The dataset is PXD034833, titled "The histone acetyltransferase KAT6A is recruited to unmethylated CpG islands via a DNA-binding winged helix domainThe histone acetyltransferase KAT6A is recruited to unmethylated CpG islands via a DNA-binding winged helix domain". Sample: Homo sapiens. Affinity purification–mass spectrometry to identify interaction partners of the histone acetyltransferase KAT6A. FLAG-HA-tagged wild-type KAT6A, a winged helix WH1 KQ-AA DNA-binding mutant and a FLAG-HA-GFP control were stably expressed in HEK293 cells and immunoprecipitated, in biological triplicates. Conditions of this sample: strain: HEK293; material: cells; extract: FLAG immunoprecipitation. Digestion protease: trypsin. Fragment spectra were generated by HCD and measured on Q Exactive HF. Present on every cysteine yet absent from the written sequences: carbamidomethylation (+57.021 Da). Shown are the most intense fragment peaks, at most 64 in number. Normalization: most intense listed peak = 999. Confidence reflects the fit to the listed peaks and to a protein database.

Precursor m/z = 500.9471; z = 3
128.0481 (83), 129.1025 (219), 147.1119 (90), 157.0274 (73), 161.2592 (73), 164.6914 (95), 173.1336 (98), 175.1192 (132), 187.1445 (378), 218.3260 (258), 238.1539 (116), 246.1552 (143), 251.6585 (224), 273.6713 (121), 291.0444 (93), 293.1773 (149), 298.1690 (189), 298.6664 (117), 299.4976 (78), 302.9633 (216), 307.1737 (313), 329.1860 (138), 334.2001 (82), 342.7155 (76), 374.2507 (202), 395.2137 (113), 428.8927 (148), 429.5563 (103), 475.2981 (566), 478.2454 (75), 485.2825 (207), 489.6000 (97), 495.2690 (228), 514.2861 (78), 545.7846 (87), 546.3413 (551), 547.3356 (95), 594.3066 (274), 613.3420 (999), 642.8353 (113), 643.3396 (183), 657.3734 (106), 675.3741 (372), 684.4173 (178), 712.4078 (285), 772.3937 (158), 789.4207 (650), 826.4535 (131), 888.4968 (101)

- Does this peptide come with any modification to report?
  Negative.

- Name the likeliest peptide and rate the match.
  VRQTQVNEATKAR [0.99]

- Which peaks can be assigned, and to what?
  175.1192 y1, 238.1539 y4^2, 246.1552 y2, 273.6713 y5^2, 298.1690 b5-H2O^2, 307.1737 b5^2, 329.1860 y6-H2O^2, 374.2507 y3, 395.2137 y7^2, 475.2981 y4, 478.2454 b8^2, 485.2825 b4, 495.2690 precursor-NH3^3, 546.3413 y5, 613.3420 b5, 657.3734 y6-H2O, 675.3741 y6, 684.4173 a6, 712.4078 b6, 772.3937 y7-NH3, 789.4207 y7, 826.4535 b7, 888.4968 y8

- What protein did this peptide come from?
  U4/U6 small nuclear ribonucleoprotein Prp31 (PRPF31, Q8WWY3), residues 407 to 419.